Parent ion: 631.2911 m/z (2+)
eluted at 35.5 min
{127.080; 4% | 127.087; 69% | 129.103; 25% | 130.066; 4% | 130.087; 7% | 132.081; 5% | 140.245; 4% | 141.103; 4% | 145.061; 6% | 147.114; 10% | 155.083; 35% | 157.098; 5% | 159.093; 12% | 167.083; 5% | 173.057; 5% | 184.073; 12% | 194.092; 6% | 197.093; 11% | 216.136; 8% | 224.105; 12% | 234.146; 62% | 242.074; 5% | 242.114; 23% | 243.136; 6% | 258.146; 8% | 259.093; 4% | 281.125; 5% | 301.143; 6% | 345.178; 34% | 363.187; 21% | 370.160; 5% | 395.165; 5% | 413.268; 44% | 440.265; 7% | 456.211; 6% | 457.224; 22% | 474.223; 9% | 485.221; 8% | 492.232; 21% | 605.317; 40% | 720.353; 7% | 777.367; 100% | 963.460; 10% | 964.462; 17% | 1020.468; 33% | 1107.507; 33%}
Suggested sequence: GPSGWGDLEESK, 99%
Molecular formula: C54H80N14O21; Error: +4.3 ppm; Backbone bonds with an ion: 8 of 11; Protein match: Zinc transporter ZIP5 (SLC39A5, Q6ZMH5); Protein positions: 113-124; Stretches of unproven order: G1-P2, G4-W5, G6-D7
Matched peaks: 147.114 -> y1, 234.146 -> y2, 363.187 -> y3, 492.232 -> y4, 605.317 -> y5, 777.367 -> y7, 1020.468 -> y9, 1107.507 -> y10, 155.083 -> b2, 242.114 -> b3, 485.221 -> b5, 129.103 -> y1-H2O, 130.087 -> y1-NH3, 216.136 -> y2-H2O, 345.178 -> y3-H2O, 474.223 -> y4-H2O, 224.105 -> b3-H2O, 281.125 -> b4-H2O, 127.087 -> a2, 457.224 -> a5, 145.061 -> internal-SG, 173.057 -> internal-GD, 243.136 -> internal-LE, 259.093 -> internal-EE, 159.093 -> immonium W

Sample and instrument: Source species: Homo sapiens. The technique used to fragment the peptides was HCD.